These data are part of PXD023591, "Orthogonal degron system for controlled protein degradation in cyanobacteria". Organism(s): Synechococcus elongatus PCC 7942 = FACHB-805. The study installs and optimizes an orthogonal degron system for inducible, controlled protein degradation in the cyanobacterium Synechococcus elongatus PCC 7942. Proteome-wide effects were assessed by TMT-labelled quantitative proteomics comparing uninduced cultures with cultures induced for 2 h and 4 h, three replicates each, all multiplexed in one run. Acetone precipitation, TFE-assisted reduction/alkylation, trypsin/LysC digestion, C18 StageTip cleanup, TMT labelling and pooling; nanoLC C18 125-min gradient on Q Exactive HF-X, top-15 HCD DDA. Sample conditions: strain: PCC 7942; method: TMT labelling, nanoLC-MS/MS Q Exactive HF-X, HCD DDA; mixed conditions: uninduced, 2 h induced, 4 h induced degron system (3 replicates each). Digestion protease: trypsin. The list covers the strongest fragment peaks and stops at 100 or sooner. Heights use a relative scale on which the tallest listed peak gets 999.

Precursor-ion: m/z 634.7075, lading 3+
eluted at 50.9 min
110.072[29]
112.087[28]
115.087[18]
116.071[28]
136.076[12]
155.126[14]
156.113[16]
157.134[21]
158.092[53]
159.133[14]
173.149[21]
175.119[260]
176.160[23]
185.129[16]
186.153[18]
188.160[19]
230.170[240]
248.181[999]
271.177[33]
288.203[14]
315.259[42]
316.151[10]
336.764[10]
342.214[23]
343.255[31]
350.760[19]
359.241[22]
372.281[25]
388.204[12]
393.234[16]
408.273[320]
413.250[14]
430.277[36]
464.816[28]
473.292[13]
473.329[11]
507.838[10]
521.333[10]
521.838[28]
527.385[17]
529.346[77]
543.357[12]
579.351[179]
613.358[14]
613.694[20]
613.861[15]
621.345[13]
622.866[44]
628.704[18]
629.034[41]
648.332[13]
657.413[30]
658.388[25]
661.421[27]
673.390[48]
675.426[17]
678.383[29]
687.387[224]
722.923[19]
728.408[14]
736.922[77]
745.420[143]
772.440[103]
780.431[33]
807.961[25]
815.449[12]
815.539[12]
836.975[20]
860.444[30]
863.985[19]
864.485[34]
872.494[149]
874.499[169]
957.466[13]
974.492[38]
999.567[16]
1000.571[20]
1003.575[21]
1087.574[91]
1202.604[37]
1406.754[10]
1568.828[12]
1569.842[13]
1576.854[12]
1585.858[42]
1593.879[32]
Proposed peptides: {"[TMT6plex]-IK[TMT6plex]DLNDSEVAALR": "99%"}
Formula: C77[13C]8H146N20[15N]2O26 | Theoretical neutral mass: 1901.0988 Da | Intensity explained: 54% | Bond coverage: 12 of 12 | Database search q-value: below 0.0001 | Neutral mass: 1901.101 Da
Ions assigned: 112.087 imm(R-NH3), 157.134 int AL-CO, 158.092 y1-NH3, 175.119 y1, 185.129 int AL, 230.170 intact tag, 271.177 y2-NH3, 288.203 y2, 315.259 a1, 316.151 int SEV, 342.214 y3-NH3, 343.255 b1, 350.760 b2^2+, 359.241 y3, 408.273 b3^2+, 413.250 y4-NH3, 430.277 y4, 464.816 b4^2+, 473.292 int K[TMT6plex]D, 521.838 b5^2+, 529.346 y5, 579.351 b6^2+, 613.861 b7-H2O^2+, 622.866 b7^2+, 628.704 parent-H2O^3+, 629.034 parent-NH3^3+, 658.388 y6, 678.383 b8-H2O^2+, 687.387 b8^2+, 736.922 b9^2+, 745.420 y7, 772.440 b10^2+, 780.431 y12^2+, 807.961 b11^2+, 815.539 b3, 860.444 y8, 957.466 y9-NH3, 974.492 y9, 1087.574 y10, 1202.604 y11